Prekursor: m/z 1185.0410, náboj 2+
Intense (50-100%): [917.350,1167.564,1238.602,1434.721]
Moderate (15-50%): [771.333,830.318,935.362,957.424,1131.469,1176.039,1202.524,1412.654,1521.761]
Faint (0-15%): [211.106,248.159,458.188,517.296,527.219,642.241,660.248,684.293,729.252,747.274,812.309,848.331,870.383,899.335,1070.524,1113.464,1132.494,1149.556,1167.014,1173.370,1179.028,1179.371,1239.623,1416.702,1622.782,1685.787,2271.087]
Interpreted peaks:
248.159  y2 +TK
517.296  y5 +PTA
684.293  y6 +S(ph)
771.333  y7 +S
870.383  y8 +V
957.424  y9 +S
1070.524  y10 +L
1167.564  y11 +P
1238.602  y12 +A
1434.721  y14 +PV
1521.761  y15 +S
1622.782  y16 +T
458.188  b4
660.248  b6 +SD
747.274  b7 +S
848.331  b8 +T
935.362  b9 +S
1131.469  b11 +PV
1202.524  b12 +A
1412.654  b14 +PL
1685.787  b17 +SVS
1149.556  y11-18
1416.702  y14-18
527.219  b5-18
642.241  b6-18
830.318  b8-18
917.350  b9-18
1113.464  b11-18
1176.039  precursor-18^2+
Likeliest peptide: (ac)-ADQTSDSTSPVAPLSVSS(ph)PTATK (high)
Mods: acetylation on the N-terminus and phosphorylation on S18 | Calculated monoisotopic mass: 2368.0683 Da | Precursor error: -0.4 ppm | Share of listed intensity explained: 89% | Bonds covered: 14 of 22 | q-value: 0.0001

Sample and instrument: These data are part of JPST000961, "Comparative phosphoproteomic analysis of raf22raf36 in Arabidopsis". The specimen is from Arabidopsis thaliana. Proteolytic enzyme: trypsin. Mass spectrometer: TripleTOF 5600.